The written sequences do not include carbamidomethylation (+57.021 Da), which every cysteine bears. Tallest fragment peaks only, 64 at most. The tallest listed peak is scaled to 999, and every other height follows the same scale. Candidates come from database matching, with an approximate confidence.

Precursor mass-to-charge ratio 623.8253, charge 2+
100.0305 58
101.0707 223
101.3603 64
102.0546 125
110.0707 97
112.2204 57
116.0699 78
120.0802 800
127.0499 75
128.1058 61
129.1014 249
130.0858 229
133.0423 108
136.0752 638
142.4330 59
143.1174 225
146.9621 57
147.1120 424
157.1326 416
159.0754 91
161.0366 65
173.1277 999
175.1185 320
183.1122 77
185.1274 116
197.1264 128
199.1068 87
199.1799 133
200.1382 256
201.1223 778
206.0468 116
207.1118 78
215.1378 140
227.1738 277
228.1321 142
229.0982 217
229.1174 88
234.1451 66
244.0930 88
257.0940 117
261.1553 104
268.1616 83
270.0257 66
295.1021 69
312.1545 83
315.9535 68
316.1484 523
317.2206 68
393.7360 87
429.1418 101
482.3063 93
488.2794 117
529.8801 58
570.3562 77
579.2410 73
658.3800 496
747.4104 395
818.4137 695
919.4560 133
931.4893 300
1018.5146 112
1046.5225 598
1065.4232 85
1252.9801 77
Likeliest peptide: SIDLCGLLAQ(deam)R [95%]
Modified residues: deamidation on Q10 | Formula: C52H91N15O18S | Monoisotopic mass: 1245.6387 Da | Cleavages seen: 6 of 10 | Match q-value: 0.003 | Taxon: Dictyostelium discoideum | Order taken from the database: S1-I2, G6-L7, L8-Q10
Peak labels: y1 at 175.12; y4 at 488.28; y6 at 658.38; y7 at 818.41; y8 at 931.49; y9 at 1046.52; b2 at 201.12; b3 at 316.15; b2-H2O at 183.11; a2 at 173.13; imm C(cam) at 133.04

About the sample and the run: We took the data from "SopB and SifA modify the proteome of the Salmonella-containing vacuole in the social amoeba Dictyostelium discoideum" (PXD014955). Organisms in this study: Dictyostelium discoideum and Salmonella enterica subsp. enterica serovar Typhimurium str. 14028S. Sample conditions: fraction: gel slice 3. Digestion: trypsin. Spectra from Q Exactive, fragmentation method HCD.